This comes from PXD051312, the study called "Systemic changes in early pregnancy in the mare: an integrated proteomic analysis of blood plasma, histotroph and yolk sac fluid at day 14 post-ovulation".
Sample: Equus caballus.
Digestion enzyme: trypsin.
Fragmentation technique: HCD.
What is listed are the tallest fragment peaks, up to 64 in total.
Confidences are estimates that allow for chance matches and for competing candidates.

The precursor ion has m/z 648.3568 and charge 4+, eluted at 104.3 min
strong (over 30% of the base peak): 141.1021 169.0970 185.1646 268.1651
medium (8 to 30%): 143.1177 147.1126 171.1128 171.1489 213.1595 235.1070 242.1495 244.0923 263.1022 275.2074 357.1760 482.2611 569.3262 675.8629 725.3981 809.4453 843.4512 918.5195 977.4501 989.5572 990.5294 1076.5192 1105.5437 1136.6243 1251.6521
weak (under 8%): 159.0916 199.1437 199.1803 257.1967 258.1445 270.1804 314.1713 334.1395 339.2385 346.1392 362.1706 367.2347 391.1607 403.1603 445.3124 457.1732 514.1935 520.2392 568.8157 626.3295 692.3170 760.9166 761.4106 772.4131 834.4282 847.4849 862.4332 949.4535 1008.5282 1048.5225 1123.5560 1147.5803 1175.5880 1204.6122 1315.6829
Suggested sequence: VILQDFTGVPAVVDFAAMRDAVKK, 99%
Modifications: none
Elemental formula: C118H192N30O33S
Calculated mass: 2589.3989 Da
Precursor error: -0.3 ppm
Explained intensity: 44%
Protein: Cytoplasmic aconitate hydratase (ACO1, A0A9L0STE1)
Neutral mass: 2589.398 Da
Order not fixed by the main ion series: V1-I2, L3-D5, F6-V9, M18-D20, A21-V22
Assigned peaks:
268.1651 internal-VPA
185.1646 a2
213.1595 b2
357.1760 internal-LQD
147.1126 y1
275.2074 y2
1251.6521 y11
1136.6243 y10
989.5572 y9
918.5195 y8
809.4453 y15++
482.2611 internal-PAVVD
569.3262 b5
675.8629 y12++
725.3981 y13++
760.9166 y14++
362.1706 internal-VDF
314.1713 internal-VVD
568.8157 y10++
258.1445 internal-TGV
626.3295 y11++
334.1395 internal-DFA
445.3124 y4
367.2347 internal-VPAV
847.4849 y7
257.1967 y2-H2O
270.1804 internal-AVV
391.1607 internal-QDF